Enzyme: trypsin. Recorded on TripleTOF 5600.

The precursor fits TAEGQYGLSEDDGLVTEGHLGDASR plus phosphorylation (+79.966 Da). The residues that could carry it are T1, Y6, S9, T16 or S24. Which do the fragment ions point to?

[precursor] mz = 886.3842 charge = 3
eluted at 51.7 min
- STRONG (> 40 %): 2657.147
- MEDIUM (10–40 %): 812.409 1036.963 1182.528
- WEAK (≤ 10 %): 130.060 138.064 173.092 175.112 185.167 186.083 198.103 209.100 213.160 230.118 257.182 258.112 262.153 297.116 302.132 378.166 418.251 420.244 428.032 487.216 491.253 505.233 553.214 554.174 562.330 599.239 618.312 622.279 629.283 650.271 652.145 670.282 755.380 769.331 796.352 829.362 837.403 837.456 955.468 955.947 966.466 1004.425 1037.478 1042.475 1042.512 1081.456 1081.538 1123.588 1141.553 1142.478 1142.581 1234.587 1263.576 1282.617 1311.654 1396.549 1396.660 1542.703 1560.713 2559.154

On the basis of b6 at 650.271 and y19++ at 1004.425, the site that fits is S9, not Y6. The site that agrees with y10 at 1042.475, y11 at 1141.553 and y13 at 1311.654 is S9 and not T16. The evidence from b3 at 302.132, b5 at 487.216 and y19++ at 1004.425 fits S9 and not T1. Position of the modification: S9. Written out: TAEGQYGLS[Phospho]EDDGLVTEGHLGDASR.

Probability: 99%
Peak identities: 262.153 = y2, 505.233 = y5, 618.312 = y6, 755.380 = y7, 812.409 = y8, 1042.475 = y10, 1141.553 = y11, 1311.654 = y13, 1004.425 = y19++, 173.092 = b2, 302.132 = b3, 487.216 = b5, 650.271 = b6, 1036.963 = y20-H3PO4++, 622.279 = a6